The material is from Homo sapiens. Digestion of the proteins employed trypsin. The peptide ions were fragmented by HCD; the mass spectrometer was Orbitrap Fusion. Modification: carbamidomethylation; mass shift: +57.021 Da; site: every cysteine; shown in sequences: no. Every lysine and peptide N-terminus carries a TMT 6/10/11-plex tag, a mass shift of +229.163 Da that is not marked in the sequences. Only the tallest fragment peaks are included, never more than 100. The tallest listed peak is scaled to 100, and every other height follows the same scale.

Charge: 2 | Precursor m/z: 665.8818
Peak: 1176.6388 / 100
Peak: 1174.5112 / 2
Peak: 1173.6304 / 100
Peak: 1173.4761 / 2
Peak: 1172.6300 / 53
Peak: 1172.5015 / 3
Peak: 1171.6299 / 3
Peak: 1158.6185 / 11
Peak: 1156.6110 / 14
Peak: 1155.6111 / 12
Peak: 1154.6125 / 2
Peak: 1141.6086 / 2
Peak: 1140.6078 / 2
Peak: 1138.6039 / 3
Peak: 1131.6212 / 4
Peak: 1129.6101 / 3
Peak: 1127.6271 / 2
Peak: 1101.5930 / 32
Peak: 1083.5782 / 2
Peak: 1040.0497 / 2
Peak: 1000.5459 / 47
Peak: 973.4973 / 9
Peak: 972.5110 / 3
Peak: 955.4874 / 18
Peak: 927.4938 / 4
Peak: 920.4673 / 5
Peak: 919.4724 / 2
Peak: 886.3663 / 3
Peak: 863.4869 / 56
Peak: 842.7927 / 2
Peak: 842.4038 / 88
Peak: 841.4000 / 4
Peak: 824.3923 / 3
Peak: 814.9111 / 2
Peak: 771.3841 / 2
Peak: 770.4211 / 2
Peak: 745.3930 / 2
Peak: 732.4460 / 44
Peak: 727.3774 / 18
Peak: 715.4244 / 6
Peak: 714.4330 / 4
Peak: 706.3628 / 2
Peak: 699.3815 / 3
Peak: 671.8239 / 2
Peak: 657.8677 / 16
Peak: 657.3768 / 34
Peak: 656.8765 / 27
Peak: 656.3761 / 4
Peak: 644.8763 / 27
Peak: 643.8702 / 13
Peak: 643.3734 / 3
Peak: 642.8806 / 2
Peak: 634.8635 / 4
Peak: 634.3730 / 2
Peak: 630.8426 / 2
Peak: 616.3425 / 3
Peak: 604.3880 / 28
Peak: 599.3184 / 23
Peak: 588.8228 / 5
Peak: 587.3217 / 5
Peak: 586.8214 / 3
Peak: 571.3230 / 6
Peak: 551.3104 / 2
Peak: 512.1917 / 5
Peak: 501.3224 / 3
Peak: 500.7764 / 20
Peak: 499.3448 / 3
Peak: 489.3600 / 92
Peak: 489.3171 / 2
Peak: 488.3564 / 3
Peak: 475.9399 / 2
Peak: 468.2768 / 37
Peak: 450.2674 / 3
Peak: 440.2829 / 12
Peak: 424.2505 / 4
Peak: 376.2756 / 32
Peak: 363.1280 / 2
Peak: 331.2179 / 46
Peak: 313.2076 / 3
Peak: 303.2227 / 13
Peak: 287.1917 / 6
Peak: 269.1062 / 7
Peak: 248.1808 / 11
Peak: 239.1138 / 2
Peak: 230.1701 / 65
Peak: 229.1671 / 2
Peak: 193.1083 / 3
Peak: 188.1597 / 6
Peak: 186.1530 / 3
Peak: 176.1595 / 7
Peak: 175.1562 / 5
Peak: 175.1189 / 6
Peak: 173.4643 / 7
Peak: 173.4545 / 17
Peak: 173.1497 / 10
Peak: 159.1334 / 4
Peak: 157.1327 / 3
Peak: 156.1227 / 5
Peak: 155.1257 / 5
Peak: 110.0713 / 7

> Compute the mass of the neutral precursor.
Mass (neutral) 1329.749 Da, computed as (m/z − 1.00728) × 2.

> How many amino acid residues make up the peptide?
The peptide has 7 residues.

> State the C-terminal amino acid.
K, lysine.

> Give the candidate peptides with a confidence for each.
THMQDLK [almost certain, 99%]

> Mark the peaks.
489.3600 [y2]; 842.4038 [b5]; 230.1701 [tag ion]; 863.4869 [y5]; 1000.5459 [y6]; 331.2179 [b1]; 732.4460 [y4]; 468.2768 [b2]; 657.3768 [precursor-H2O++ iso1]; 376.2756 [y1]; 604.3880 [y3]; 656.8765 [precursor-H2O++]; 599.3184 [b3]; 500.7764 [y6++]; 955.4874 [b6]; 727.3774 [b4]; 303.2227 [a1]; 440.2829 [a2]; 110.0713 [H immonium]; 269.1062 [internal HM]; 715.4244 [y4-NH3]; 571.3230 [a3]; 512.1917 [internal HMQD]; 927.4938 [a6]; 714.4330 [y4-H2O]; 699.3815 [a4]; 824.3923 [b5-H2O]; 450.2674 [b2-H2O]

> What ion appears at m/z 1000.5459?
m/z 1000.5459 represents y6, namely the last 6 residues (HMQDLK), charge 1+.